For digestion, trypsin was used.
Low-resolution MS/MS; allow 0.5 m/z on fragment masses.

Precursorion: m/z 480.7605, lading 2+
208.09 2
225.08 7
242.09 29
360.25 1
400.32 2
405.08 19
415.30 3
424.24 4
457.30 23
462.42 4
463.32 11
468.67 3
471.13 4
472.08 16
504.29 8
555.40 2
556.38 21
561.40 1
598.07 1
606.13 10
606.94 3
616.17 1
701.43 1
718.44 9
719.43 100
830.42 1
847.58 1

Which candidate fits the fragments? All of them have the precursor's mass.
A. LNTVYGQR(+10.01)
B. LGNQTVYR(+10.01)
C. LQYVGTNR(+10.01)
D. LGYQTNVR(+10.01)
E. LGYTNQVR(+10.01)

Option C: LQYVGTNR(+10.01). Series b and y, matched ions: 2 for A, 2 for B, 11 for C, 3 for D and 2 for E.

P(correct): 99%
Annotation:
- b2-NH3, 225.08
- b2, 242.09
- y3, 400.32
- b3, 405.08
- y7-H2O(2+), 415.30
- y7(2+), 424.24
- y4, 457.30
- precursor-H2O(2+), 472.08
- b4, 504.29
- y5, 556.38
- b5, 561.40
- y6-H2O, 701.43
- y6, 719.43